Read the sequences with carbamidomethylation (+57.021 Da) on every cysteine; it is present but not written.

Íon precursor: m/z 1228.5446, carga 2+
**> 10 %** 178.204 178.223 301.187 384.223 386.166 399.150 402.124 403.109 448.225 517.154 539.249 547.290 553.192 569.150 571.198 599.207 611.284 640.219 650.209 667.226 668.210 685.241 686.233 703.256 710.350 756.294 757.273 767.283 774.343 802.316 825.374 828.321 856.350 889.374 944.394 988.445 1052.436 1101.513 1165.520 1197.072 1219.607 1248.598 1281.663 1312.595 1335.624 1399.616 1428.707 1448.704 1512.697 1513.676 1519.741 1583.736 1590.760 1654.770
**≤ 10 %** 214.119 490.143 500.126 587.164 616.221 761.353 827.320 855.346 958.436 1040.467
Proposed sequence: VNGDDDSVAALSFLYDYYM[Oxidation]GPK
Conf.: 0.90
PTMs: oxidation on M19; Chemical formula: C110H158N24O38S; Calculated monoisotopic mass: 2455.0890 Da; Precursor error: -5.8 ppm; Share of listed intensity explained: 72%; Backbone bonds with an ion: 16 of 21; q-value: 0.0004; Observed mass: 2455.075 Da; Order not fixed by the main ion series: V1-N2, G3-D4, G20-K22
Marked peaks: b2 = 214.119, y3 = 301.187, y4-64 = 384.223, b4 = 386.166, NGDD internal = 402.124, GDDD internal = 403.109, y4 = 448.225, FLYD internal = 539.249, y5-64 = 547.290, y5 = 611.284, b6 = 616.221, b7-18 = 685.241, b7-17 = 686.233, b7 = 703.256, y6-64 = 710.350, y6 = 774.343, b8 = 802.316, y7-64 = 825.374, b9-18 = 855.346, y7 = 889.374, b10 = 944.394, y8-64 = 988.445, b11-17 = 1040.467, y8 = 1052.436, y9-64 = 1101.513, y9 = 1165.520, y10-64 = 1248.598, y10 = 1312.595, y11-64 = 1335.624, y11 = 1399.616, y12-64 = 1448.704, y12 = 1512.697, y12 iso1 = 1513.676, y13-64 = 1519.741, y13 = 1583.736, y14-64 = 1590.760, y14 = 1654.770

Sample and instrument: The sample: run type: standard; material: synthetic tryptic peptide pool. The peptide ions were fragmented by HCD; the mass spectrometer was Orbitrap Fusion ETD. Source: synthetic peptides.